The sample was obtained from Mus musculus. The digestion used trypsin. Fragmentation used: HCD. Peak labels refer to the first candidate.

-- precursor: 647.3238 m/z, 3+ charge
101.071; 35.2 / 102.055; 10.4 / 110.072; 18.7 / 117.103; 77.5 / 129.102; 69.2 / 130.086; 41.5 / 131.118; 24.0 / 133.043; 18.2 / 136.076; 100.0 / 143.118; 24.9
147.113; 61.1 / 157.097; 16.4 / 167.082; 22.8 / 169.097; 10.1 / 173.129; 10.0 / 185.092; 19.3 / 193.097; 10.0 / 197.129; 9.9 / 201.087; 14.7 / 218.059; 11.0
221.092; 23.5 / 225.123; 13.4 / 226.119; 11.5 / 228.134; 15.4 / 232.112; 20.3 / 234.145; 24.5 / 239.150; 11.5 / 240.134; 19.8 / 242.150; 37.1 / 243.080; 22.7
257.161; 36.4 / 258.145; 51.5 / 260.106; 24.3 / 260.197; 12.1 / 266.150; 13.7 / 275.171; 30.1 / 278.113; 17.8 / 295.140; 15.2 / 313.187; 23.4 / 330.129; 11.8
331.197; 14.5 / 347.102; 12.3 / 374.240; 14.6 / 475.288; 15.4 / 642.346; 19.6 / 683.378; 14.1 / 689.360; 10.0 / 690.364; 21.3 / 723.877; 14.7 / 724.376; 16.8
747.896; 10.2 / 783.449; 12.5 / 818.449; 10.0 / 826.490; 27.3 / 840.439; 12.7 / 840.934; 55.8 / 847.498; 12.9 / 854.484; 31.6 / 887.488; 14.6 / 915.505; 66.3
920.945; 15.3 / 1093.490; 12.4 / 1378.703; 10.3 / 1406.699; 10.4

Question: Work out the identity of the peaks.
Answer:
y1 +K	147.113
y2 +Q	275.171
y3 +V	374.240
y4 +T	475.288
y12(2+)	683.378
y13(2+) +E	747.896
y15(2+) +GE	840.934
y16(2+) +C[+57.0215]	920.945
b2 +VC[+57.0215]	260.106
y1-18	129.102
y1-17	130.086
y2-18	257.161
y2-17	258.145
a2	232.112
int. C[+57.0215]GE	347.102
imm. Q	101.071
imm. E	102.055
imm. C(cam)	133.043
imm. Y	136.076

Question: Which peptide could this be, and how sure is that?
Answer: {"VC[+57.0215]GEEGSRVYSQLTVQK": 0.99}